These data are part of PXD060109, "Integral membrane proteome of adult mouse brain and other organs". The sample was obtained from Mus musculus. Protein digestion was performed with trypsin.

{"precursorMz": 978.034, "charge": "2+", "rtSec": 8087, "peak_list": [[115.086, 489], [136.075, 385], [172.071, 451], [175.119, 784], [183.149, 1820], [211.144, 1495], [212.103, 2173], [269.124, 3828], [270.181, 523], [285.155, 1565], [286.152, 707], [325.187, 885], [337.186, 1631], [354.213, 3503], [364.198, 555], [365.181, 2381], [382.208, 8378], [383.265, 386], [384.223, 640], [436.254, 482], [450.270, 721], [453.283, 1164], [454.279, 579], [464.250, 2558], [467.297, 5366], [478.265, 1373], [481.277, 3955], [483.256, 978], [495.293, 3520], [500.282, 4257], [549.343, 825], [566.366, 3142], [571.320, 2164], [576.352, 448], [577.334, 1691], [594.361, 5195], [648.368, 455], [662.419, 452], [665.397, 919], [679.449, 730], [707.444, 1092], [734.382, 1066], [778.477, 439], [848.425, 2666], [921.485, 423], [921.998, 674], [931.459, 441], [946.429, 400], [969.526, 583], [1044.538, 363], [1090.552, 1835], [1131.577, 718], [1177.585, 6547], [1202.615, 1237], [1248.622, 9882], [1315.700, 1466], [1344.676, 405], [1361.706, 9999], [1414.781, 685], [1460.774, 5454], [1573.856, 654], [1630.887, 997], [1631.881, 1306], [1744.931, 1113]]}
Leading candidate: LPNGLVIASLENYAPLS(+27.99)R
Match confidence: 0.85
Could also be: -
Molecular formula: C88H143N23O27; Calculated mass: 1954.0524 Da; Share of listed intensity explained: 86%; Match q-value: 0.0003; Protein match: Cytochrome b-c1 complex subunit 2, mitochondrial (Uqcrc2, Q9DB77); Taxon: Mus musculus; Measured neutral mass: 1954.053 Da; Residues the ladder does not order: L10-E11, P15-S17
Peak assignments:
175.119 → y1
500.282 → y4
571.320 → y5
734.382 → y6
848.425 → y7
1090.552 → y9
1177.585 → y10
1248.622 → y11
1361.706 → y12
1460.774 → y13
1573.856 → y14
1630.887 → y15
1744.931 → y16
921.485 → y17 2+
211.144 → b2
325.187 → b3
382.208 → b4
495.293 → b5
594.361 → b6
707.444 → b7
778.477 → b8
483.256 → y4-NH3
1344.676 → y12-NH3
364.198 → b4-H2O
365.181 → b4-NH3
478.265 → b5-NH3
576.352 → b6-H2O
577.334 → b6-NH3
183.149 → a2
354.213 → a4
467.297 → a5
566.366 → a6
679.449 → a7
969.526 → parent-NH3 2+
172.071 → internal NG
212.103 → internal PN
269.124 → internal PNG
270.181 → internal GLV
285.155 → internal NGL
383.265 → internal GLVI
384.223 → internal NGLV
481.277 → internal PNGLV
136.075 → imm. Y
1631.881 → y15 13C